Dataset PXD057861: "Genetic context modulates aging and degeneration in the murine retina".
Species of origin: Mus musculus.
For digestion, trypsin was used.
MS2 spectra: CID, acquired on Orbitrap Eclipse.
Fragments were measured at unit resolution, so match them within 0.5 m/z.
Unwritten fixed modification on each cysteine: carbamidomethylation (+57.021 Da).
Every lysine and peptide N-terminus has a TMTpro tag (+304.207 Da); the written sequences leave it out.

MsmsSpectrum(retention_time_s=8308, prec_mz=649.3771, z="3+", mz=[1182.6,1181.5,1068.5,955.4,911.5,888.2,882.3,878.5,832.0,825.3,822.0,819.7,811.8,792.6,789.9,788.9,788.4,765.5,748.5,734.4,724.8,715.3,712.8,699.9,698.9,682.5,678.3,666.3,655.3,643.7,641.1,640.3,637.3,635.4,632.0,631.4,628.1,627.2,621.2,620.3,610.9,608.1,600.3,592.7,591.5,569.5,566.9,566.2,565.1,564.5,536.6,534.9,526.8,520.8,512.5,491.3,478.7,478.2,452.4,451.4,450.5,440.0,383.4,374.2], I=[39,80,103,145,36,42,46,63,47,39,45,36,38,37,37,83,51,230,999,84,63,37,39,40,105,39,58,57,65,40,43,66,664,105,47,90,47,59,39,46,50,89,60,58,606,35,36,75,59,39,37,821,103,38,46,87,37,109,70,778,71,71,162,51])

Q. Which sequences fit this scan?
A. WPGFYILQWK
Reliability: 99%

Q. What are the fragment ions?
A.
mz,ion
451.4,y1
637.3,y2
765.5,y3
383.4,y3(2+)
878.5,y4
491.3,b1
955.4,b5
478.2,b5(2+)
1068.5,b6
534.9,b6(2+)
1181.5,b7
591.5,b7(2+)
748.5,b9(2+)
452.4,y1 isotope
1182.6,b7 isotope

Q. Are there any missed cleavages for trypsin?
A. None.

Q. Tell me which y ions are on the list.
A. y1, y2, y3 and y4.

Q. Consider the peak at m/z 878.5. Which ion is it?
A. The peak at m/z 878.5 belongs to y4, i.e. the last 4 residues (LQWK), charge 1+.

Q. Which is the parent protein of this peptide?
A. SEC14-like protein 1 (Sec14l1, A8Y5H7), residues 628 to 637.